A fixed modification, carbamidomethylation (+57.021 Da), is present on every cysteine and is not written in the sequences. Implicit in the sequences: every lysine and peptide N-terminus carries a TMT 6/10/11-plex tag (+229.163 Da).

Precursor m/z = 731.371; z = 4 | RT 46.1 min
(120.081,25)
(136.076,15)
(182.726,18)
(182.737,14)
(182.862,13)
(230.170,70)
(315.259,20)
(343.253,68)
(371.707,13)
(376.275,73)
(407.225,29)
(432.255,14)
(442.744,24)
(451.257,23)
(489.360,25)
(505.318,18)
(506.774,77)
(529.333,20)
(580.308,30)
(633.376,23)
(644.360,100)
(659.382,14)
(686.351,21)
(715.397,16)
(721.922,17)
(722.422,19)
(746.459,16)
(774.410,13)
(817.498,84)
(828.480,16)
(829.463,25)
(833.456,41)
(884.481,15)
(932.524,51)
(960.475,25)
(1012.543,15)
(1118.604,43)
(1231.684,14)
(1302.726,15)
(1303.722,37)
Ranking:
* ANTVDVIEENGVSEYLGEN[+0.9840]GAVTGVR (prob. 60%)
Neutral mass: 2921.455 Da
Peaks accounted for: 432.255 is y_4, 659.382 is y_7, 774.410 is y_8, 960.475 is y_10, 829.463 is b_6, 136.076 is imm. Y, 230.170 is tag ion

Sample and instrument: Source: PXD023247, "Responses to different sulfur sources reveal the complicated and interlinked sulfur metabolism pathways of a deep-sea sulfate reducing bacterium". Sample from Oceanidesulfovibrio marinus. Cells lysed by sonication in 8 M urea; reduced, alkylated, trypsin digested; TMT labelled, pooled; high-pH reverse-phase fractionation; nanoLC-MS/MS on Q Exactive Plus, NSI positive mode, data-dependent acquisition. Conditions of this sample: run type: fraction series; strain: CS1; material: cells. enzyme=trypsin. Fragment spectra were generated by HCD and measured on Q Exactive Plus.